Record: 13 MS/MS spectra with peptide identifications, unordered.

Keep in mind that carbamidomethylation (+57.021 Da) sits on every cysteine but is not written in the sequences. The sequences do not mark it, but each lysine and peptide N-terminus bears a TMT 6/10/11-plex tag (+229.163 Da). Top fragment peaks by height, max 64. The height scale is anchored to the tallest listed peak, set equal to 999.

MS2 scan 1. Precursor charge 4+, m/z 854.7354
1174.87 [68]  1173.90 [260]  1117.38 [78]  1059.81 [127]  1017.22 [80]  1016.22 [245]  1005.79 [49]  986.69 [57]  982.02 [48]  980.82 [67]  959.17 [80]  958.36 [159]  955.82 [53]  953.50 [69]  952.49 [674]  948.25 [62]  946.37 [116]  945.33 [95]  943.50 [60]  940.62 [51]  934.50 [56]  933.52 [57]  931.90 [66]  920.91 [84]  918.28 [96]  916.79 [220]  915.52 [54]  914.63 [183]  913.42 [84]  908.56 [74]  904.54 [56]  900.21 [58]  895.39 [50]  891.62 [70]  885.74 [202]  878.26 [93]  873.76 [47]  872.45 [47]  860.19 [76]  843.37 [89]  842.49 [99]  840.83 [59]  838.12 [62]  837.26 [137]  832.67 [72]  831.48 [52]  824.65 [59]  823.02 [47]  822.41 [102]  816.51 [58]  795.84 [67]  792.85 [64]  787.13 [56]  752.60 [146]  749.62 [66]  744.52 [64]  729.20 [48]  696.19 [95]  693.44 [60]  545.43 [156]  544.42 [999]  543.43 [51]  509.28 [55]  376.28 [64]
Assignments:
y1 +K: 376.28
y3 +PA: 544.42
y5 +SL: 744.52
y16++: 878.26
y17++ +A: 913.42
b11++: 696.19
b12++ +L: 752.60
b16++: 916.79
b18++ +QA: 1016.22
b19++ +S: 1059.81
b21++ +DL: 1173.90
y3 iso1: 545.43
Best match: FLVVLNFGDVGLSAGLQASDLPASASLPAK - 0.90

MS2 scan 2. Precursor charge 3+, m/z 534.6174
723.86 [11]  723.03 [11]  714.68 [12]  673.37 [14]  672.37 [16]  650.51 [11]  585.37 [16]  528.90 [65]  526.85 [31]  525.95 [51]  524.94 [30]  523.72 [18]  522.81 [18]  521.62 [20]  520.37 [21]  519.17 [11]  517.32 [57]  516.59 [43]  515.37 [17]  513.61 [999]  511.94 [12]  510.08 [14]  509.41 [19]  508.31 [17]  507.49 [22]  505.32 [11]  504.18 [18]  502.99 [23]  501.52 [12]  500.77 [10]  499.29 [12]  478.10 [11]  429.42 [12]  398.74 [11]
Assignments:
prec-H2O+++: 528.90
Best match: RM(ox)NPSVSPANQR - 0.90

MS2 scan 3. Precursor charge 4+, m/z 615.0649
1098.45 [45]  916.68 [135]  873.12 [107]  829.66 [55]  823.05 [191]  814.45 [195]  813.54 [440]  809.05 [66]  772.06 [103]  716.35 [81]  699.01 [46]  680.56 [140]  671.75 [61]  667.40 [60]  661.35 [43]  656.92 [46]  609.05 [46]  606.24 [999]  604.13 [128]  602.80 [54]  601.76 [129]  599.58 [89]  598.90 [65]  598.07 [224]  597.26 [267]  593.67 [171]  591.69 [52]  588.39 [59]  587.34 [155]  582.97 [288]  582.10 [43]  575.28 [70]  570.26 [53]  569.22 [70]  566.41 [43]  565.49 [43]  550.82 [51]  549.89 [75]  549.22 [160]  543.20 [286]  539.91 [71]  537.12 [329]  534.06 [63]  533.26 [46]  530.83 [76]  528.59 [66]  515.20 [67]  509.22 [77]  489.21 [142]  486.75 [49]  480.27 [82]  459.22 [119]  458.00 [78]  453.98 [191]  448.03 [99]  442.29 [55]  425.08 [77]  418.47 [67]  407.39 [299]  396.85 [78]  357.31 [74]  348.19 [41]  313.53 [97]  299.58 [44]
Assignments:
y4: 459.22
y5 +Q: 587.34
y6 +E: 716.35
y7 +P: 813.54
y7++: 407.39
y10 +PST: 1098.45
y10++: 549.89
y11++ +S: 593.67
y12++ +K: 772.06
y13++ +D: 829.66
y14++ +S: 873.12
y15++ +S: 916.68
b3 +GSD: 489.21
b4++ +H: 313.53
b9++: 680.56
b9+++: 453.98
b12++ +PST: 823.05
b12+++: 549.22
y5 iso1: 588.39
y7 iso1: 814.45
Best match: GSDHSSDKSPSTPEQGVQR - 0.99

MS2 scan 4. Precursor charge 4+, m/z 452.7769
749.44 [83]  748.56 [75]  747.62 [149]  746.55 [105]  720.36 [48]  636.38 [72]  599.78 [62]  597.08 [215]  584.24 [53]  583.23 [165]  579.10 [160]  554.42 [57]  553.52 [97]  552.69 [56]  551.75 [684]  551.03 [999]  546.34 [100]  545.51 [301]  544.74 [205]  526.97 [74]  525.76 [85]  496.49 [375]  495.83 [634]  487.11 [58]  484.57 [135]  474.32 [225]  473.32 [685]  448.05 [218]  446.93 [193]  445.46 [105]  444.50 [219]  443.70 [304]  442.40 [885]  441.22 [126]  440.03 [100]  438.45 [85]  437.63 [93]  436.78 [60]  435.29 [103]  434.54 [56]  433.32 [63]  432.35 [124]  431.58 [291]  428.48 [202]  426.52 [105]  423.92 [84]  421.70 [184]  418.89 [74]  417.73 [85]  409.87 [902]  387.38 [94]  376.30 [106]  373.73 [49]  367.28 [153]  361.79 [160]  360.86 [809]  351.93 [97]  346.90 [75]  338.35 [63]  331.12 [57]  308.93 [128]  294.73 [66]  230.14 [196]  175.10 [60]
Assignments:
y1 +K: 376.30
y2++ +K: 367.28
y3++ +L: 423.92
y5++ +SG: 495.83
y6++ +D: 553.52
y7++ +S: 597.08
b3++ +RTE: 308.93
b5++ +SD: 409.87
Best match: RTESDSGLKK - 0.98

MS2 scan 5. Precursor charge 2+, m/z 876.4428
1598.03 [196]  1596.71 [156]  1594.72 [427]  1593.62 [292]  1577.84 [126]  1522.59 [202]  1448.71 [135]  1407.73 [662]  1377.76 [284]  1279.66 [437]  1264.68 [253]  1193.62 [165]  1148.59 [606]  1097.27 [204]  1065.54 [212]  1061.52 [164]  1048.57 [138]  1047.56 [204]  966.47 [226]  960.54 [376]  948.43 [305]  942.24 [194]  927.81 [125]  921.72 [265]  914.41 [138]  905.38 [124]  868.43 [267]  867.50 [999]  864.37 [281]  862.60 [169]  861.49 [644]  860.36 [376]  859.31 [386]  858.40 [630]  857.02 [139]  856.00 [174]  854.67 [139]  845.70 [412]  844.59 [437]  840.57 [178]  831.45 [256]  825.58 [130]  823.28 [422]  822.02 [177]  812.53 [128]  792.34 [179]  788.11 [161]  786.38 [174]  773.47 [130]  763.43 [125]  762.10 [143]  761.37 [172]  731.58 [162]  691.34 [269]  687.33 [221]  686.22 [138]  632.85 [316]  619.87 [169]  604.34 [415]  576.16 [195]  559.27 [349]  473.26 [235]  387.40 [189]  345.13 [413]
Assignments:
y5: 559.27
y6 +Q: 687.33
y7 +V: 786.38
y9 +SS: 960.54
y10 +T: 1061.52
y11 +S: 1148.59
y12 +M: 1279.66
y13 +Q: 1407.73
b1 +D: 345.13
b2 +Q: 473.26
b3 +M: 604.34
b4 +S: 691.34
b5 +T: 792.34
b7 +SS: 966.47
b8 +V: 1065.54
b9 +Q: 1193.62
b10 +A: 1264.68
b11 +L: 1377.76
b12 +A: 1448.71
b13 +E: 1577.84
b6-H2O: 861.49
b7-H2O: 948.43
b8-H2O: 1047.56
prec-H2O++: 867.50
b6-H2O iso1: 862.60
b8-H2O iso1: 1048.57
Best match: DQMSTSSVQALAER - 0.99

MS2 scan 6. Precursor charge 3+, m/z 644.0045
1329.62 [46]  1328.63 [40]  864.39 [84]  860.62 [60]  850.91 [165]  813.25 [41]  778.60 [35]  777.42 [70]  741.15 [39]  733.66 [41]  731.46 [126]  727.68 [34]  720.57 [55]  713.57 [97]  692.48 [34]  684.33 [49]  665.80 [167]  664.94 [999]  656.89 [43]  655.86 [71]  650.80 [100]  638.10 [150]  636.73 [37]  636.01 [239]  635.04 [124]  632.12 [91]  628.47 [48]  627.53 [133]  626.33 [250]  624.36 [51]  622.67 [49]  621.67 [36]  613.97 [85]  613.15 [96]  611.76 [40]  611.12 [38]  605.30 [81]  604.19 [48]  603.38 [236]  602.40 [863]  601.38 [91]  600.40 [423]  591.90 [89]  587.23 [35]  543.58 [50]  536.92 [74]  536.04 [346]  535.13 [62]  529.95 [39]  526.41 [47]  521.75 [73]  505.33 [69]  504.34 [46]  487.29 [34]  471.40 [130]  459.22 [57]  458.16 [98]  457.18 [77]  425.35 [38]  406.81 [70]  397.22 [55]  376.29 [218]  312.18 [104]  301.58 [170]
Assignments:
y1 +K: 376.29
y2 +E: 505.33
y3 +P: 602.40
y3++: 301.58
y4 +E: 731.46
y5 +E: 860.62
b5++: 406.81
b6++ +E: 471.40
b7++ +E: 536.04
b8++ +E: 600.40
b9 +E: 1328.63
b9++: 664.94
b10++ +P: 713.57
prec-H2O+++: 638.10
y3 iso1: 603.38
Best match: LFHANEEEEPEK - 0.99

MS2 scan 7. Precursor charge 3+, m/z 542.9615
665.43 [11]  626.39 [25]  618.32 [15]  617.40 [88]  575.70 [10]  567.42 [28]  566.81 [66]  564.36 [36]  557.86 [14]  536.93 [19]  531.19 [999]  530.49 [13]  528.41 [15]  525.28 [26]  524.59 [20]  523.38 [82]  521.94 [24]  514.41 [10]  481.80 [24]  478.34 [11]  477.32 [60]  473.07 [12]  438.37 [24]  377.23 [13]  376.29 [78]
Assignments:
y1 +K: 376.29
y2 +T: 477.32
y3 +S: 564.36
b7++: 438.37
b8++ +S: 481.80
b11++ +TST: 626.39
b9-H2O++: 523.38
b10-H2O++: 566.81
b11-H2O++: 617.40
y1 iso1: 377.23
y2 iso1: 478.34
Best match: NASSSQASTSTK - 0.90

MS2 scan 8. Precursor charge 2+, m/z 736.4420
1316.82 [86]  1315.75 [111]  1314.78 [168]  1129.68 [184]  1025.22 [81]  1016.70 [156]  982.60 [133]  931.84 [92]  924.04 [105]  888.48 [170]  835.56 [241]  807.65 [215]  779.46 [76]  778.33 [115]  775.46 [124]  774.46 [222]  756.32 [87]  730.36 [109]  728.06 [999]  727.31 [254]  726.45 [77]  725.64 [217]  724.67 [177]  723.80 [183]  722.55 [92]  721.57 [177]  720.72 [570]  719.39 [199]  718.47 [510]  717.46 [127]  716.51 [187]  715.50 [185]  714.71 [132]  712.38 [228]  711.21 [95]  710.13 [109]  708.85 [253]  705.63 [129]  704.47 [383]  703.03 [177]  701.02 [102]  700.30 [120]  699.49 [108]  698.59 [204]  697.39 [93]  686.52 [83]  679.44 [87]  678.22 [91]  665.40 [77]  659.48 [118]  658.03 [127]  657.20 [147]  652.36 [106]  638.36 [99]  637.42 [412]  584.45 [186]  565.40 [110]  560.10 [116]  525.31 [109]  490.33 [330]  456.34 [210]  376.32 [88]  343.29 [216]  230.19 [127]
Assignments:
y1 +K: 376.32
y3 +GG: 490.33
y4 +F: 637.42
y5 +H: 774.46
y6 +N: 888.48
y7 +Q: 1016.70
y8 +L: 1129.68
y8++: 565.40
b1 +I: 343.29
b2 +L: 456.34
b3 +Q: 584.45
b4 +N: 698.59
b5 +H: 835.56
b6 +F: 982.60
y4 iso1: 638.36
b4 iso1: 699.49
y5 iso1: 775.46
Best match: ILQNHFGGK - 0.99

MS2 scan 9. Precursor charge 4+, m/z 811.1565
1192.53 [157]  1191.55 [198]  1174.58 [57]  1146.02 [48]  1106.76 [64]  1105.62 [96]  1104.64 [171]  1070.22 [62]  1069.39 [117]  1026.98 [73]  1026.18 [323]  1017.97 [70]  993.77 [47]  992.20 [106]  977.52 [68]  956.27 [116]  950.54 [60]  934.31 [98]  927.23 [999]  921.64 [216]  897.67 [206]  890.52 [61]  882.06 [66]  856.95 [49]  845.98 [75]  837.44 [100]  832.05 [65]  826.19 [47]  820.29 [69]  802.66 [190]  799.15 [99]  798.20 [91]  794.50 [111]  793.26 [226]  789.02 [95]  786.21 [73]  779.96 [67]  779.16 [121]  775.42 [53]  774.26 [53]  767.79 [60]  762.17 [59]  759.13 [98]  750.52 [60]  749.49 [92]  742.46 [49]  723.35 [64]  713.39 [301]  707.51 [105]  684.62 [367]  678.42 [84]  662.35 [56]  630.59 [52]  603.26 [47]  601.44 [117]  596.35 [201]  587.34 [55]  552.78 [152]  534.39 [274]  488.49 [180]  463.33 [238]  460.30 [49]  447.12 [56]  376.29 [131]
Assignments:
y1 +K: 376.29
y2 +S: 463.33
y3 +A: 534.39
y4 +Q: 662.35
y5 +S: 749.49
y12++: 890.52
y13++ +S: 934.31
y14++ +S: 977.52
y15++ +P: 1026.18
y15+++: 684.62
y16++ +S: 1069.39
y16+++: 713.39
b3 +EIE: 601.44
b7: 1104.64
b7++: 552.78
b8 +S: 1191.55
b8++: 596.35
b12++: 789.02
b13++ +N: 845.98
b16++ +QDK: 1146.02
b8-NH3: 1174.58
b7 iso1: 1105.62
b8 iso1: 1192.53
Best match: EIEPNYESPSSNNQDKDSSQASK - 0.99

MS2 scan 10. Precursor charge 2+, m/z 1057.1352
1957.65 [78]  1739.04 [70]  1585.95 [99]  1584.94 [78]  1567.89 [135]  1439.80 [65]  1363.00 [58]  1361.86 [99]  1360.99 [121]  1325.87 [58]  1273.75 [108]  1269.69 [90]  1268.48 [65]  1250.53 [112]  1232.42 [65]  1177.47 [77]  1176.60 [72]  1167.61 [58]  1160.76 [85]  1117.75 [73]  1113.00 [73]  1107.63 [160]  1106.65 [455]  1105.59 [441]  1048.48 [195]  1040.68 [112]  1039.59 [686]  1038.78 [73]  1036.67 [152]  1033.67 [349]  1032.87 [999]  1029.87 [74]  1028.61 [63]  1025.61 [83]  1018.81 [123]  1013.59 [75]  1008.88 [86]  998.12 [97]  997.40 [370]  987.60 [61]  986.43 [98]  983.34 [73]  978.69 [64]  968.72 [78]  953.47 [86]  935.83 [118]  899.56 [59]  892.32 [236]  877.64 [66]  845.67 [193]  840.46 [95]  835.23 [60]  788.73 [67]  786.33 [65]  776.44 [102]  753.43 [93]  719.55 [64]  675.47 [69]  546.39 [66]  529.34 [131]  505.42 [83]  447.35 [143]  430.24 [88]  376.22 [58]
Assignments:
y1 +K: 376.22
y2 +A: 447.35
y3 +V: 546.39
y4 +E: 675.47
y5 +L: 788.73
y6 +G: 845.67
y9 +TTL: 1160.76
y10 +L: 1273.75
y11 +S: 1360.99
y13 +SH: 1584.94
y15++ +VV: 892.32
b2 +TV: 430.24
b3 +V: 529.34
b5 +SH: 753.43
b6 +S: 840.46
b7 +L: 953.47
b11: 1325.87
b13 +LE: 1567.89
b8-H2O: 1036.67
prec-H2O++: 1048.48
y11 iso1: 1361.86
Best match: TVVSHSLTTLGLEVAK - 0.99

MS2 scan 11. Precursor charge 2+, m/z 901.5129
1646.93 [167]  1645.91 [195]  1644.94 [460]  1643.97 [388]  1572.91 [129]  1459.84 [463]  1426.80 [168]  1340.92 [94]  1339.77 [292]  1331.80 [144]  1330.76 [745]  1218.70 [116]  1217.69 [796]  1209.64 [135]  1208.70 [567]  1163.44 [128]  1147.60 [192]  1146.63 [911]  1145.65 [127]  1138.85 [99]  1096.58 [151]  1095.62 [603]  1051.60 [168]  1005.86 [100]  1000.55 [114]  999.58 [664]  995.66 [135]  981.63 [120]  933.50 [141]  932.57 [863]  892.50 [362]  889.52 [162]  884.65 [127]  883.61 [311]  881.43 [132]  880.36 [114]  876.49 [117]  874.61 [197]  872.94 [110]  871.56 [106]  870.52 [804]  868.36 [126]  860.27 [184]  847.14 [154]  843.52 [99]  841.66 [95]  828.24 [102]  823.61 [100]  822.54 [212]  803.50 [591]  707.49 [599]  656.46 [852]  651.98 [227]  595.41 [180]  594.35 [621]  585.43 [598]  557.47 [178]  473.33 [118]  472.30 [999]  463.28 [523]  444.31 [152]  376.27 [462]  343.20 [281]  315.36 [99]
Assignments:
y1 +K: 376.27
y2 +S: 463.28
y3 +M: 594.35
y4 +L: 707.49
y5 +Y: 870.52
y6 +E: 999.58
y7 +F: 1146.63
y8 +A: 1217.69
y9 +L: 1330.76
y10 +E: 1459.84
b1 +L: 343.20
b2 +E: 472.30
b3 +L: 585.43
b4 +A: 656.46
b5 +F: 803.50
b6 +E: 932.57
b7 +Y: 1095.62
b8 +L: 1208.70
b9 +M: 1339.77
b10 +S: 1426.80
y6-H2O: 981.63
a1: 315.36
a2: 444.31
a3: 557.47
prec-H2O++: 892.50
b2 iso1: 473.33
y3 iso1: 595.41
y5 iso1: 871.56
b6 iso1: 933.50
y6 iso1: 1000.55
b7 iso1: 1096.58
y7 iso1: 1147.60
b8 iso1: 1209.64
y8 iso1: 1218.70
y9 iso1: 1331.80
b9 iso1: 1340.92
Best match: LELAFEYLMSK - 0.99

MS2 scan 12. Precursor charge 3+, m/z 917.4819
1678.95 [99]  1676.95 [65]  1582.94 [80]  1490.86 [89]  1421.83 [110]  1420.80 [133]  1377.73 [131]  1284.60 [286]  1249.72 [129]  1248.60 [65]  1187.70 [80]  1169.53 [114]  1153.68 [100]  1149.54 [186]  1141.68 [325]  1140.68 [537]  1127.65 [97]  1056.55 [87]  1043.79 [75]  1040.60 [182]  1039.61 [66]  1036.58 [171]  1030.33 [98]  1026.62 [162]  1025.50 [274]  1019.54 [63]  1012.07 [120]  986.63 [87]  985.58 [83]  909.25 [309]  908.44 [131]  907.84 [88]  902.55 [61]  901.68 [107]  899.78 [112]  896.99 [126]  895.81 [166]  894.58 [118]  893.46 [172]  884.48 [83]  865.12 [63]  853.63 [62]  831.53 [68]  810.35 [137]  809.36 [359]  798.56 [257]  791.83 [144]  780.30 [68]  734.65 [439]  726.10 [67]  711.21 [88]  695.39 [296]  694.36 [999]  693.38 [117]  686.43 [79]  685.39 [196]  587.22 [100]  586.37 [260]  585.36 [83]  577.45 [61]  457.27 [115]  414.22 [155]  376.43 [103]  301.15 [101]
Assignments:
y7: 1040.60
y8 +L: 1153.68
y8++: 577.45
y11++ +GQE: 734.65
y12++ +N: 791.83
b4: 693.38
b5 +S: 780.30
b6 +I: 893.46
b7 +Y: 1056.55
b8 +L: 1169.53
b8++: 585.36
y13-H2O: 1676.95
b6 iso1: 894.58
Best match: GCMDSIYLNGQELPLNSKPR - 0.90

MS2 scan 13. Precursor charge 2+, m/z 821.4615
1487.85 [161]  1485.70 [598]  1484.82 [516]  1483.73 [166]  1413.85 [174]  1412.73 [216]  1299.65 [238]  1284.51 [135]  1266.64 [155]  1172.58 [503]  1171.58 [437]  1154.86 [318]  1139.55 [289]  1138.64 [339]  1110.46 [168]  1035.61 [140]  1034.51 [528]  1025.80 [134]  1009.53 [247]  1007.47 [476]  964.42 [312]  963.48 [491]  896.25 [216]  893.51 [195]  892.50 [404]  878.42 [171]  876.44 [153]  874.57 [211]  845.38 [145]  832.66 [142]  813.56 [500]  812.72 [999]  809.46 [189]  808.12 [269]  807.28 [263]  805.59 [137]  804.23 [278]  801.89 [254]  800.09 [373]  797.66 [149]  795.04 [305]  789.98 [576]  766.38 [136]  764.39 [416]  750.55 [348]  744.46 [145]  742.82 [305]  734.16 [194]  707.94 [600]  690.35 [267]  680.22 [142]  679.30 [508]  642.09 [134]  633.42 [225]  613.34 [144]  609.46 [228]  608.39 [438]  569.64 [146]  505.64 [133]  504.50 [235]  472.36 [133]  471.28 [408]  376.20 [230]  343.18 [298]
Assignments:
y1 +K: 376.20
y3 +EQ: 633.42
y4 +M: 764.39
y5 +Q: 892.50
y6 +A: 963.48
y7 +A: 1034.51
y8 +H: 1171.58
y9 +Q: 1299.65
b1 +L: 343.18
b2 +Q: 471.28
b3 +H: 608.39
b4 +A: 679.30
b5 +A: 750.55
b6 +Q: 878.42
b7 +M: 1009.53
b8 +E: 1138.64
b9 +Q: 1266.64
prec-H2O++: 812.72
b2 iso1: 472.36
b3 iso1: 609.46
b4 iso1: 680.22
y5 iso1: 893.51
y6 iso1: 964.42
y7 iso1: 1035.61
b8 iso1: 1139.55
Best match: LQHAAQMEQK - 0.99

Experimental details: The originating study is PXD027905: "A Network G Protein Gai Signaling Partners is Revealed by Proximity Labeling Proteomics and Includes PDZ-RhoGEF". The sample derives from Homo sapiens. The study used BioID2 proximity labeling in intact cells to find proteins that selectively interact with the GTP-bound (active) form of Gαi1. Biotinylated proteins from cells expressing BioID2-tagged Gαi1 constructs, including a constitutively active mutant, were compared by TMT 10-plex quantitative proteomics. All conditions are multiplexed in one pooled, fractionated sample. Reduction with DTT, chloroacetamide alkylation, trypsin digestion, C18 desalting, TMT10plex labeling, pooled, high-pH reversed-phase fractionation into 8 fractions; nano-LC C18 50 cm, Orbitrap Fusion, multinotch SPS-MS3 quantitation. The digesting enzyme was trypsin. The peptide ions were fragmented by CID; the mass spectrometer was Orbitrap Fusion. Expect fragment mass errors of up to 0.5 m/z.